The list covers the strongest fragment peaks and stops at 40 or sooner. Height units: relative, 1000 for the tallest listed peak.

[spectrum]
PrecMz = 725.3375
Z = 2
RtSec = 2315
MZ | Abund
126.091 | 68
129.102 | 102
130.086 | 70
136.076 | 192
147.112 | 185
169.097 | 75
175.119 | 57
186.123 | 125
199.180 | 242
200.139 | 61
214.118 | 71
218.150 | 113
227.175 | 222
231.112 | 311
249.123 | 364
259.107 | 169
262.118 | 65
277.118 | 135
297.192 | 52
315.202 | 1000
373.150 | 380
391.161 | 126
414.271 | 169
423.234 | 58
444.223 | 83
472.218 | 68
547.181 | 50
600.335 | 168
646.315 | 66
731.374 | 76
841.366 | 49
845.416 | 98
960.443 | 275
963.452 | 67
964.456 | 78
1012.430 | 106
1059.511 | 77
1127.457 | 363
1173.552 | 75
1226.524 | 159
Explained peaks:
- y(1)+ +K, 147.112
- y(2)+ +A, 218.150
- y(3)+ +P, 315.202
- y(4)+ +V, 414.271
- y(6)+ +GE, 600.335
- y(7)+ +M, 731.374
- y(8)+ +N, 845.416
- y(9)+ +D, 960.443
- y(10)+ +V, 1059.511
- y(11)+ +N, 1173.552
- b(2)+ +EF, 277.118
- b(3)+ +N, 391.161
- y(1)-H2O+, 129.102
- y(1)-NH3+, 130.086
- y(2)-H2O+, 200.139
- y(3)-H2O+, 297.192
- b(2)-H2O+, 259.107
- b(3)-H2O+, 373.150
- b(4)-H2O+, 472.218
- a(2)+, 249.123
- internal-PA, 169.097
- internal-NV-CO, 186.123
- internal-NV, 214.118
- internal-FN, 262.118
Rank 1: EFNVDNMGEVPAK - 0.99
PTMs: none; Molecular formula: C62H96N16O22S; Matched intensity: 65%; Backbone bonds with an ion: 10 of 12; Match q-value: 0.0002

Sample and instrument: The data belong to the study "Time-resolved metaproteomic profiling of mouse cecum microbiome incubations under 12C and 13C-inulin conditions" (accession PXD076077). Protease for the digest: trypsin. For these measurements the instrument was Orbitrap Fusion and fragmentation was done by HCD.